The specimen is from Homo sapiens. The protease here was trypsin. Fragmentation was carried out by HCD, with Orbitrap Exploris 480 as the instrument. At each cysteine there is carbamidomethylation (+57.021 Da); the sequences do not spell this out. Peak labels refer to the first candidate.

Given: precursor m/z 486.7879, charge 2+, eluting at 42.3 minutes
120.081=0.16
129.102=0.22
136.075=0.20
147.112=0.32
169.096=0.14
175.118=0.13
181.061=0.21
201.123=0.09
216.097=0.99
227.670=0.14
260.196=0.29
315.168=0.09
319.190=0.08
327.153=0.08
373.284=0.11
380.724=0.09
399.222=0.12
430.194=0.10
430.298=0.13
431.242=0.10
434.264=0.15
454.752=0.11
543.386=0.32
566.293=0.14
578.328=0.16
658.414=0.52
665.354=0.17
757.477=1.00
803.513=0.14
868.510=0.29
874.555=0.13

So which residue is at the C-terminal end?
Lysine (K).

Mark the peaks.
{"147.112": "y1", "260.196": "y2", "373.284": "y3", "430.298": "y4", "543.386": "y5", "658.414": "y6", "757.477": "y7", "216.097": "b2", "315.168": "b3", "430.194": "b4", "129.102": "y1-H2O", "868.510": "y8-NH3", "434.264": "y8-H2O(2+)", "399.222": "DIGL internal"}

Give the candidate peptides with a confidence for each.
SQVDIGLIK [confident]

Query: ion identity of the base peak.
At m/z 757.477 the ion is y7, which denotes the last 7 residues (VDIGLIK), charge 1+.

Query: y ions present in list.
y1, y2, y3, y4, y5, y6 and y7.

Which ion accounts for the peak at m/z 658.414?
mz=658.414; ion=y6; description=the last 6 residues (DIGLIK), charge 1+